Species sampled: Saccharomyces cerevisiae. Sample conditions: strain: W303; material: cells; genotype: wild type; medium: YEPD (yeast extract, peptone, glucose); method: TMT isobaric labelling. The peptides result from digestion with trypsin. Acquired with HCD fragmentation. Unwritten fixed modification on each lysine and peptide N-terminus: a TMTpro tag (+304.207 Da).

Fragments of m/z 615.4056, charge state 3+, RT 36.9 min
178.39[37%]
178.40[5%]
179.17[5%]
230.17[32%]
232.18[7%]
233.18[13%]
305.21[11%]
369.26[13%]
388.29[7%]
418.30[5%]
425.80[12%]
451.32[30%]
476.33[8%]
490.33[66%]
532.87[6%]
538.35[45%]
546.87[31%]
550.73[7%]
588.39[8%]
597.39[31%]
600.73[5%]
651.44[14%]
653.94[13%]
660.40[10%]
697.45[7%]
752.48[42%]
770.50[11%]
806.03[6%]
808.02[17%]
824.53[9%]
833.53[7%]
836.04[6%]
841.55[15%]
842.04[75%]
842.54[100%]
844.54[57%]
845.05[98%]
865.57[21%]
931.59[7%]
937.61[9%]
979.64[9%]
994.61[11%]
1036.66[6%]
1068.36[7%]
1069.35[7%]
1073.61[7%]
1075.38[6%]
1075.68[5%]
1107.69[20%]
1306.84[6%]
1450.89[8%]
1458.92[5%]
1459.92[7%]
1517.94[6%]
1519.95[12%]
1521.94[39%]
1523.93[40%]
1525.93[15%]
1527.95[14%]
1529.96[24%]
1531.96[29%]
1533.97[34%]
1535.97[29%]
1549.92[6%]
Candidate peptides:
- KLEITLSK (0.99)
Modifications: only the fixed ones
Molecular formula: C66[13C]21H153N13[15N]6O22
Share of listed intensity explained: 30%
Bond coverage: 7 of 7
Protein match: Protein SGT1 (SGT1, Q08446)
Observed mass: 1843.195 Da
Marked peaks:
178.39[37%] (?)
178.40[5%] (?)
179.17[5%] (?)
230.17[32%] (?)
232.18[7%] (?)
233.18[13%] (?)
305.21[11%] (tag ion)
369.26[13%] (b1^2)
388.29[7%] (?)
418.30[5%] (?)
425.80[12%] (b2^2)
451.32[30%] (y1)
476.33[8%] (?)
490.33[66%] (b3^2)
532.87[6%] (?)
538.35[45%] (y2)
546.87[31%] (b4^2)
550.73[7%] (?)
588.39[8%] (b5-H2O^2)
597.39[31%] (b5^2)
600.73[5%] (?)
651.44[14%] (y3)
653.94[13%] (b6^2)
660.40[10%] (?)
697.45[7%] (b7^2)
752.48[42%] (y4)
770.50[11%] (?)
806.03[6%] (?)
808.02[17%] (?)
824.53[9%] (?)
833.53[7%] (?)
836.04[6%] (?)
841.55[15%] (?)
842.04[75%] (?)
842.54[100%] (?)
844.54[57%] (?)
845.05[98%] (?)
865.57[21%] (y5)
931.59[7%] (?)
937.61[9%] (?)
979.64[9%] (b3)
994.61[11%] (y6)
1036.66[6%] (?)
1068.36[7%] (?)
1069.35[7%] (?)
1073.61[7%] (?)
1075.38[6%] (?)
1075.68[5%] (?)
1107.69[20%] (y7)
1306.84[6%] (?)
1450.89[8%] (?)
1458.92[5%] (?)
1459.92[7%] (?)
1517.94[6%] (?)
1519.95[12%] (?)
1521.94[39%] (?)
1523.93[40%] (?)
1525.93[15%] (?)
1527.95[14%] (?)
1529.96[24%] (?)
1531.96[29%] (?)
1533.97[34%] (?)
1535.97[29%] (?)
1549.92[6%] (?)